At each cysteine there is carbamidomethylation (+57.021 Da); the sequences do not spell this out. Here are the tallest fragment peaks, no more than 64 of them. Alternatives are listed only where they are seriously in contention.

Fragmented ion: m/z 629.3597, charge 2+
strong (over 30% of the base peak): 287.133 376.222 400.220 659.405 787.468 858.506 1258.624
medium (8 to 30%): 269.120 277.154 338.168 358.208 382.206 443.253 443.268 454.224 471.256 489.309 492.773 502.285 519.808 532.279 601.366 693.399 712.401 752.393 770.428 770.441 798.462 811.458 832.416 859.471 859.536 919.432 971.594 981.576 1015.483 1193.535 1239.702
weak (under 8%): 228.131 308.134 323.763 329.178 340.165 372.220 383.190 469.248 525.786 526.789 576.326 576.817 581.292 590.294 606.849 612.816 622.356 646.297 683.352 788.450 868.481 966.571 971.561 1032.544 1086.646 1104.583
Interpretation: ATNLAQGLITQK - firm
Mods: none | Formula: C54H96N16O18 | Calculated monoisotopic mass: 1256.7089 Da | Precursor mass error: -3.2 ppm | Cleavages seen: 6 of 11 | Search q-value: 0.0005 | Protein: TonB-dependent outer membrane receptor (CCNA_01155, A0A0H3C8S1) | Residues: 682-693 | Species: Caulobacter vibrioides
Annotation: [(787.468, "y7"), (858.506, "y8"), (659.405, "y6"), (376.222, "y3"), (400.220, "b4"), (287.133, "b3"), (489.309, "y4"), (382.206, "b4-H2O"), (971.594, "y9"), (471.256, "b5"), (269.120, "b3-H2O"), (752.393, "b8-NH3"), (358.208, "y3-H2O"), (454.224, "b5-NH3"), (770.441, "y7-NH3"), (383.190, "b4-NH3")]

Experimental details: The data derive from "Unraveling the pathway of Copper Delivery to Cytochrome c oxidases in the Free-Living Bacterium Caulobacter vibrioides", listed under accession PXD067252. This one is from Caulobacter vibrioides NA1000. The digestion used trypsin. Note that the instrument was timsTOF Pro.